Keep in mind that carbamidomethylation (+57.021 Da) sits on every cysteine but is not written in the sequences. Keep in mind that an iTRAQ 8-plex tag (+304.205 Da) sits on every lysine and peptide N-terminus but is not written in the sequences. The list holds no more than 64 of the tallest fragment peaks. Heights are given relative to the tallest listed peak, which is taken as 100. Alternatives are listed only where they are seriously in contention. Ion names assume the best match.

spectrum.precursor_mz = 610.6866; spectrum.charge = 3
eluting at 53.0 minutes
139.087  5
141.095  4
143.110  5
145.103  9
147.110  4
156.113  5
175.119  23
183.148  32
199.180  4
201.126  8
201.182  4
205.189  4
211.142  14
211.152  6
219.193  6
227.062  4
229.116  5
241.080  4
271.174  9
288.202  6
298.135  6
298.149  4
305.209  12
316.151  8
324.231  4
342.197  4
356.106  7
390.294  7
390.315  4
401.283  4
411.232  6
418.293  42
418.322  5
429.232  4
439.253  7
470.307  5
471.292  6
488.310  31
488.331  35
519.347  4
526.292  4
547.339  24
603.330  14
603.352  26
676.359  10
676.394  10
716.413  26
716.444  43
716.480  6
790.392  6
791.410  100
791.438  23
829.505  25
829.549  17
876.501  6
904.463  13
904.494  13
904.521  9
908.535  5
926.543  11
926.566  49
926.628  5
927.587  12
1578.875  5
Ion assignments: {"y1": 175.119, "y2": 288.202, "y3": 401.283, "y4": 488.310, "y5": 603.352, "y6": 716.444, "y7": 829.505, "y8": 926.566, "b1": 418.293, "b2": 547.339, "b3": 676.394, "b4": 791.410, "b5": 904.494, "y2-NH3": 271.174, "y4-H2O": 470.307, "y4-NH3": 471.292, "a2": 519.347, "a5": 876.501, "internal DL": 229.116, "internal IDS": 316.151, "internal LPL": 324.231, "internal LIDS": 429.232, "internal DLPL": 439.253}
Leading candidate: IEEDLPLIDSLIR
Conf.: near certain
Chemical formula: C75[13C]7H140N19[15N]O26
Precursor error: -4.0 ppm
Matched intensity: 55%
Protein match: Serum amyloid A like 1 (SAAL1, A0ABI7XHM6)
Residues: 344-356

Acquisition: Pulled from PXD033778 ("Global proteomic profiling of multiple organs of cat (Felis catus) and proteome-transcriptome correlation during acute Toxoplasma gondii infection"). Organism(s): Felis catus. The proteins were cleaved with trypsin. The mass spectrometer used for acquisition was TripleTOF 5600.